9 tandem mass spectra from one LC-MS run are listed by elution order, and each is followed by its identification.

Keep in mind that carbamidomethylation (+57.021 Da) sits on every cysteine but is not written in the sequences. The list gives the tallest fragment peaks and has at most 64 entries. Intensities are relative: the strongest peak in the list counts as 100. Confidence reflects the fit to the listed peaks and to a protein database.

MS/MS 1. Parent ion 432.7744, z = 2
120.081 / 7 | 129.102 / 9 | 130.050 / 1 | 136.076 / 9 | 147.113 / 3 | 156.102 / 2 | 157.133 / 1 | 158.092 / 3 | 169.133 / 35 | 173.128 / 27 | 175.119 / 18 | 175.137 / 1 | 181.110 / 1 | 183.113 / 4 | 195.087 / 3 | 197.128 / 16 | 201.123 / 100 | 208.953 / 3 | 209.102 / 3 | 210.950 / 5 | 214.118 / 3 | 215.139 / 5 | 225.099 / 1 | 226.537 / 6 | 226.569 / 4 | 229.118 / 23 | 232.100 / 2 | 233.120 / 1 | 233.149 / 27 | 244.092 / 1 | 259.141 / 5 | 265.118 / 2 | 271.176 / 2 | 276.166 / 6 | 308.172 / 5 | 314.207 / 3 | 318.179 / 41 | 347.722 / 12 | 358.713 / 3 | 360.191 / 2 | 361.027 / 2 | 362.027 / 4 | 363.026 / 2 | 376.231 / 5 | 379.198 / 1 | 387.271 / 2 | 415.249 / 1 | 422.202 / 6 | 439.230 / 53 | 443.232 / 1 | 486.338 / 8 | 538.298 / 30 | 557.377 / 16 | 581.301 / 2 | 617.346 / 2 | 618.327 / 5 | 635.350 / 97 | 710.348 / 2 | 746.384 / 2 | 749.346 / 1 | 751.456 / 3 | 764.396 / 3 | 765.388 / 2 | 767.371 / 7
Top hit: LGHAVVLR
ID confidence: 0.90
Alternative assignments: none close
PTMs: none
Chemical formula: C39H69N13O9
Calculated mass: 863.5341 Da
Intensity explained: 11%
Observed mass: 863.534 Da
What each peak is: 175.119 = y1 | 557.377 = y5 | 347.722 = y6(2+) | 486.338 = y4 | 376.231 = y7(2+) | 308.172 = b3 | 158.092 = y1-NH3 | 751.456 = y7 | 387.271 = y3 | 271.176 = y2-NH3

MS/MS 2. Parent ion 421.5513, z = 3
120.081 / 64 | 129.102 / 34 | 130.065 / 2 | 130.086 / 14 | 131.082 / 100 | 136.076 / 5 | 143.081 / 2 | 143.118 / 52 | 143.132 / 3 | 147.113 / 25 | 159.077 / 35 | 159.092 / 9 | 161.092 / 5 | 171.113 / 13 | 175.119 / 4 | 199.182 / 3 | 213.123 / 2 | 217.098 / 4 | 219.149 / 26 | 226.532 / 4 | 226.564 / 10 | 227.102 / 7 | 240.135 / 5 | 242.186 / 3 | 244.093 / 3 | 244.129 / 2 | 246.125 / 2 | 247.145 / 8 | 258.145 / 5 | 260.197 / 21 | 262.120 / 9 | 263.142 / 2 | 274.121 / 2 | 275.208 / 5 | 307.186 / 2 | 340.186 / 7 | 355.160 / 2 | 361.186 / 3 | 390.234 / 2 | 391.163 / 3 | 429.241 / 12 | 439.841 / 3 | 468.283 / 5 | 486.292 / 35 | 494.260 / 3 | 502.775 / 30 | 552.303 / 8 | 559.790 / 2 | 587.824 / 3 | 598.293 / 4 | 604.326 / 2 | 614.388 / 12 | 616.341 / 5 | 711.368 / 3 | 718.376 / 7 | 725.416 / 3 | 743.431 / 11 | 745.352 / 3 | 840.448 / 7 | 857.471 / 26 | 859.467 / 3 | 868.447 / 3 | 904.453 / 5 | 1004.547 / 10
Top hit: GITSWNDVDKK
ID confidence: 0.90
Alternative assignments: none close
PTMs: none
Chemical formula: C55H87N15O19
Calculated mass: 1261.6303 Da
Intensity explained: 24%
Observed mass: 1261.632 Da
What each peak is: 143.118 = a2 | 129.102 = y1-H2O | 147.113 = y1 | 130.086 = y1-NH3 | 171.113 = b2 | 159.092 = imm(W) | 718.376 = y6 | 275.208 = y2 | 904.453 = y7 | 390.234 = y3 | 604.326 = y5

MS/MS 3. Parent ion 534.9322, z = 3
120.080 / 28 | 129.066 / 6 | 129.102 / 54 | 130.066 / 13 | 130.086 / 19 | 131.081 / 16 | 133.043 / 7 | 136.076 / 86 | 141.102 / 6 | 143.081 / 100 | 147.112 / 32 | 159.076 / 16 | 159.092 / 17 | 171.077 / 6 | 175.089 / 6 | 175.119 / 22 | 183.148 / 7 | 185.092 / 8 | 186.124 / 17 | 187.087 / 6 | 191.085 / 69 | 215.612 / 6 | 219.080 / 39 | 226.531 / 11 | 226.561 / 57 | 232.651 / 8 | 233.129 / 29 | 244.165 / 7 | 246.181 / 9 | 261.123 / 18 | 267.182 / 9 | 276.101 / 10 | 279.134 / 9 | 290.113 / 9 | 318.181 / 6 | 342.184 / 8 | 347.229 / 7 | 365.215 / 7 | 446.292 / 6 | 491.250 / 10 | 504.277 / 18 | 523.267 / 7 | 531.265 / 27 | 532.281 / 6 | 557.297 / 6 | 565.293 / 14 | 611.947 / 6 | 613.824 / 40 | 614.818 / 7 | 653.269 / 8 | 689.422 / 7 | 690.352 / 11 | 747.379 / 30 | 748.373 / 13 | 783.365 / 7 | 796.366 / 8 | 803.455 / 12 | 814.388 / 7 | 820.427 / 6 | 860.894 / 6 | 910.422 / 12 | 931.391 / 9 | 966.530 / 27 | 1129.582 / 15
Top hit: SMASPYYNDKVTVK
ID confidence: 0.99
Alternative assignments: none close
PTMs: none
Chemical formula: C71H111N17O23S
Calculated mass: 1601.7759 Da
Intensity explained: 40%
Observed mass: 1601.775 Da
What each peak is: 136.076 = imm(Y) | 191.085 = a2 | 129.102 = y1-H2O | 613.824 = y10(2+) | 219.080 = b2 | 147.112 = y1 | 966.530 = y8 | 130.086 = y1-NH3 | 1129.582 = y9 | 565.293 = y9(2+) | 803.455 = y7 | 290.113 = b3 | 246.181 = y2 | 347.229 = y3 | 689.422 = y6 | 446.292 = y4

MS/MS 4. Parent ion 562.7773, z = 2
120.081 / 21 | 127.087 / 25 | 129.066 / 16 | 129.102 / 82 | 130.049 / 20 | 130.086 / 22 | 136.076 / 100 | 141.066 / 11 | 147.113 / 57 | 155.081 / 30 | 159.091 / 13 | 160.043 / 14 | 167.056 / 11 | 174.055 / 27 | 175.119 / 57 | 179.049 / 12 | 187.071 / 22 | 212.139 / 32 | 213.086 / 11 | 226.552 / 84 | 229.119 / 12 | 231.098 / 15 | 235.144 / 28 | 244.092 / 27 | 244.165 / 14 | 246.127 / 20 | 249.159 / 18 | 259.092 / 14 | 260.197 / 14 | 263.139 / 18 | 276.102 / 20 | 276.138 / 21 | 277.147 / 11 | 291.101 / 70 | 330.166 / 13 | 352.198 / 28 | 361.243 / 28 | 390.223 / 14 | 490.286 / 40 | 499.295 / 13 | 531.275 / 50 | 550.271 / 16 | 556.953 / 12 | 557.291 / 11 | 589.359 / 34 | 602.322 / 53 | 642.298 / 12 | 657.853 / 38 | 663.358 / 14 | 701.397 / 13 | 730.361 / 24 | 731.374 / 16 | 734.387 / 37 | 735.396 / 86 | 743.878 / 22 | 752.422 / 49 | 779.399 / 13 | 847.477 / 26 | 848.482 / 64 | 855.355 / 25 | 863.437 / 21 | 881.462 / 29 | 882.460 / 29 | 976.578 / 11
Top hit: GGEEYVETIK
ID confidence: 0.99
Alternative assignments: none close
PTMs: none
Chemical formula: C49H77N11O19
Calculated mass: 1123.5397 Da
Intensity explained: 34%
Observed mass: 1123.540 Da
What each peak is: 136.076 = imm(Y) | 735.396 = y6-NH3 | 129.102 = y1-H2O | 147.113 = y1 | 752.422 = y6 | 490.286 = y4 | 589.359 = y5 | 882.460 = y7 isotope | 881.462 = y7 | 361.243 = y3 | 244.092 = b3 | 130.086 = y1-NH3 | 260.197 = y2 | 330.166 = internal VET

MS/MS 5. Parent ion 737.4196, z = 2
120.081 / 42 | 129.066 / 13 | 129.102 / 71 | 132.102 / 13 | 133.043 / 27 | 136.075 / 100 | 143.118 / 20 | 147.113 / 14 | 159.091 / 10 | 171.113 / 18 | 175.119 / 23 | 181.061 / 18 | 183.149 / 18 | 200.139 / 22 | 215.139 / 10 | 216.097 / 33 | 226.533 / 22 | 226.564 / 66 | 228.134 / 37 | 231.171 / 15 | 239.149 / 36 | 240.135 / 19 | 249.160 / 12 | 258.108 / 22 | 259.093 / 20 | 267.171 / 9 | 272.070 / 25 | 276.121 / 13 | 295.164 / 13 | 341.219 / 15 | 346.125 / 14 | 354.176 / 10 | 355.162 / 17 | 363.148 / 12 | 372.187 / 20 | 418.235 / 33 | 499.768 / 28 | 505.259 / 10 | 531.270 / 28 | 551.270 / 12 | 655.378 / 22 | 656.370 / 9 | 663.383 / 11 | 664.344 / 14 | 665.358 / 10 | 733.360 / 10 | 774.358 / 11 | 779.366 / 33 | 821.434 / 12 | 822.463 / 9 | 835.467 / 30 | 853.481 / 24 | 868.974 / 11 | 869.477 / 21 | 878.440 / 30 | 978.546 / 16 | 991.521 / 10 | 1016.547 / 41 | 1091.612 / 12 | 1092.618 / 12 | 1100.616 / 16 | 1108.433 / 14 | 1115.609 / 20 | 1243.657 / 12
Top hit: GIIKENPTYVQVL
ID confidence: 0.99
Alternative assignments: none close
PTMs: none
Chemical formula: C68H112N16O20
Calculated mass: 1472.8239 Da
Intensity explained: 31%
Observed mass: 1472.825 Da
What each peak is: 136.075 = imm(Y) | 1016.547 = b9 | 418.235 = b8-H2O(2+) | 835.467 = b8-H2O | 499.768 = b9-H2O(2+) | 853.481 = b8 | 655.378 = b6 | 372.187 = internal KEN | 1115.609 = b10 | 143.118 = a2 | 171.113 = b2 | 231.171 = y2 | 341.219 = y3-H2O | 132.102 = y1 | 1243.657 = b11 | 354.176 = internal KEN-H2O

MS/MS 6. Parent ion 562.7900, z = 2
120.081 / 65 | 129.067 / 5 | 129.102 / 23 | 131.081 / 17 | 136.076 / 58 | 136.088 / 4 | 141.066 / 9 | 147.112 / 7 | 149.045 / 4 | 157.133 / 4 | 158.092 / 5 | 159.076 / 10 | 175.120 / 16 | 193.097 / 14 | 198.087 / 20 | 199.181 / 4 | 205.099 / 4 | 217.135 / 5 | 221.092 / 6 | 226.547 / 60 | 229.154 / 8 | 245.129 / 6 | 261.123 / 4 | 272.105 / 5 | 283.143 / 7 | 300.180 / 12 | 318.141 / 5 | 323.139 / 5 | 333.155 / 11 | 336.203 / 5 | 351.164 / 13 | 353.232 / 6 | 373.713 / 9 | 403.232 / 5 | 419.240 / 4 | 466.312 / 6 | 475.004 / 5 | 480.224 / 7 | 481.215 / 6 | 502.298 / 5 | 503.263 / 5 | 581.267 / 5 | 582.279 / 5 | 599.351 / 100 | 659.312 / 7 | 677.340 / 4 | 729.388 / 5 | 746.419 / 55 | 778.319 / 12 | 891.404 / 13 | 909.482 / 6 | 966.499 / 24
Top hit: GTGYFPVRLD
ID confidence: 0.99
Alternative assignments: none close
PTMs: none
Chemical formula: C52H77N13O15
Calculated mass: 1123.5662 Da
Intensity explained: 62%
Observed mass: 1123.565 Da
What each peak is: 599.351 = y5 | 120.081 = imm(F) | 136.076 = imm(Y) | 746.419 = y6 | 966.499 = y8 | 198.087 = b3-H2O | 131.081 = a2 | 193.097 = internal GY-CO | 300.180 = y5(2+) | 159.076 = b2 | 373.713 = y6(2+) | 141.066 = b2-H2O | 245.129 = internal FP | 909.482 = y7 | 353.232 = internal PVR | 466.312 = internal PVRL | 221.092 = internal GY | 502.298 = y4 | 217.135 = internal FP-CO | 403.232 = y3 | 729.388 = y6-NH3

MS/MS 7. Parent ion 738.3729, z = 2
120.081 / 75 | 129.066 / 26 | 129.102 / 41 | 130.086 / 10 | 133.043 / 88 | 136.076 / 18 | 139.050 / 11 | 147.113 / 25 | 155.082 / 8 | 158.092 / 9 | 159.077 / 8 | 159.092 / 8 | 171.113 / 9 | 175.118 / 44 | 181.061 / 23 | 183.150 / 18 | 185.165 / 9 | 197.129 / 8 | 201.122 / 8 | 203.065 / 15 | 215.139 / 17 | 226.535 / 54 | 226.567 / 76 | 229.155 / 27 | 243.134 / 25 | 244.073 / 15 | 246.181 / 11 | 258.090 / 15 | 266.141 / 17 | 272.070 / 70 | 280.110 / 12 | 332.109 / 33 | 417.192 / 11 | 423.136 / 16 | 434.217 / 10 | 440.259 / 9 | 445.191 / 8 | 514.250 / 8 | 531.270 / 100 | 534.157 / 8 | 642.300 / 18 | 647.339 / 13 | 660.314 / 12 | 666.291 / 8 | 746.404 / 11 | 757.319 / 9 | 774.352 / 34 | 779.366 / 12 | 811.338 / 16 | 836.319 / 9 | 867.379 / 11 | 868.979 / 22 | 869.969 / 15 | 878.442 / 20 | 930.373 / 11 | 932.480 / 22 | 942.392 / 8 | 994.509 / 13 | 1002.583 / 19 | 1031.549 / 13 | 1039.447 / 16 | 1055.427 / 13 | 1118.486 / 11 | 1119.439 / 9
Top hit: SDEIVWVGNISEK
ID confidence: 0.90
Alternative assignments: none close
PTMs: none
Chemical formula: C65H102N16O23
Calculated mass: 1474.7304 Da
Intensity explained: 15%
Observed mass: 1474.731 Da
What each peak is: 129.102 = y1-H2O | 332.109 = b3 | 147.113 = y1 | 932.480 = y8 | 203.065 = b2 | 647.339 = y6 | 1031.549 = y9 | 746.404 = y7 | 130.086 = y1-NH3 | 445.191 = b4 | 159.092 = imm(W)

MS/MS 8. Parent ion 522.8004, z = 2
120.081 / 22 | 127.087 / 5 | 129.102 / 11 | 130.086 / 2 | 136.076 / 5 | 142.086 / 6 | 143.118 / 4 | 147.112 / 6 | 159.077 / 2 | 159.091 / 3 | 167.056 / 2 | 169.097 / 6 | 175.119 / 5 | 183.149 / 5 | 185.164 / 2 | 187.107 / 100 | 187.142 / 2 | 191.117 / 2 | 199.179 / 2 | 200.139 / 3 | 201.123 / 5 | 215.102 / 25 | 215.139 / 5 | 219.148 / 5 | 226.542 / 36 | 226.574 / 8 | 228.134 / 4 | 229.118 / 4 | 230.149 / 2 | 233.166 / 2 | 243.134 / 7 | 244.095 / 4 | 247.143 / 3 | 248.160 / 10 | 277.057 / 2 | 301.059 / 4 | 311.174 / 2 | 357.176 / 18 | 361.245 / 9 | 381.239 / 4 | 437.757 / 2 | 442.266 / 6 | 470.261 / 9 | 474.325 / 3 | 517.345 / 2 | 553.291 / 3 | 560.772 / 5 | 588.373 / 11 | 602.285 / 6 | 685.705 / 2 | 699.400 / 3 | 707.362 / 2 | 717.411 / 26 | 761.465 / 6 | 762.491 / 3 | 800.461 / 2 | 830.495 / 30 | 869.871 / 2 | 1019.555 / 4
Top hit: DVIENILTK
ID confidence: 0.99
Alternative assignments: none close
PTMs: none
Chemical formula: C46H81N11O16
Calculated mass: 1043.5863 Da
Intensity explained: 62%
Observed mass: 1043.586 Da
What each peak is: 187.107 = a2 | 830.495 = y7 | 717.411 = y6 | 215.102 = b2 | 357.176 = internal IEN | 588.373 = y5 | 129.102 = y1-H2O | 248.160 = y2 | 361.245 = y3 | 470.261 = internal IENI | 243.134 = internal IE | 442.266 = internal NILT | 147.112 = y1 | 215.139 = internal LT | 244.095 = internal EN | 228.134 = internal NI | 474.325 = y4 | 200.139 = internal NI-CO | 699.400 = y6-H2O | 187.142 = internal LT-CO | 230.149 = y2-H2O | 130.086 = y1-NH3

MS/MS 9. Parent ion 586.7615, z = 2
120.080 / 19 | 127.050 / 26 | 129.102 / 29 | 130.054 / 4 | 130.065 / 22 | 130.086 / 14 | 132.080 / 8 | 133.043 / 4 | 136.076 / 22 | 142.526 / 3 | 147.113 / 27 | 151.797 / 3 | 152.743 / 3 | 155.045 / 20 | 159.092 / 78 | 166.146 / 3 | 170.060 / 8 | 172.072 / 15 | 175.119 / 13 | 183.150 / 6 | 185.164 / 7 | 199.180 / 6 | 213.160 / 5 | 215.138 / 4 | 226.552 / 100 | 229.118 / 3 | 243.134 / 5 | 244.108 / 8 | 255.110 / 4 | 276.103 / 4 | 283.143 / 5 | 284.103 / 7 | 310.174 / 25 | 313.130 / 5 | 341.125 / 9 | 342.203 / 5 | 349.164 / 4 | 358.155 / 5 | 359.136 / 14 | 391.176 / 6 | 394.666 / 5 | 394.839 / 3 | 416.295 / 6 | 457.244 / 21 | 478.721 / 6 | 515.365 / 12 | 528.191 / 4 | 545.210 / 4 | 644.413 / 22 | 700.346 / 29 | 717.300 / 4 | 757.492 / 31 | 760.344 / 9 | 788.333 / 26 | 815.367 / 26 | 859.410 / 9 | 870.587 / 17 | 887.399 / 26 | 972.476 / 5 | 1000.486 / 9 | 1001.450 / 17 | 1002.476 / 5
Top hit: GNWDGWFYK
ID confidence: 0.99
Alternative assignments: none close
PTMs: none
Chemical formula: C58H69N13O14
Calculated mass: 1171.5087 Da
Intensity explained: 43%
Observed mass: 1171.508 Da
What each peak is: 159.092 = imm(W) | 700.346 = y5 | 129.102 = y1-H2O | 147.113 = y1 | 815.367 = y6 | 310.174 = y2 | 136.076 = imm(Y) | 457.244 = y3 | 155.045 = b2-NH3 | 120.080 = imm(F) | 1001.450 = y7 | 172.072 = b2 | 359.136 = internal WDG | 130.086 = y1-NH3 | 341.125 = b3-NH3 | 391.176 = internal GWF

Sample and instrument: Source organism: Fervidobacterium changbaicum. Experimental condition: strain: CBS-1; genome: CP026721. Proteolytic enzyme: trypsin. Instrument of acquisition: Orbitrap Exploris 480.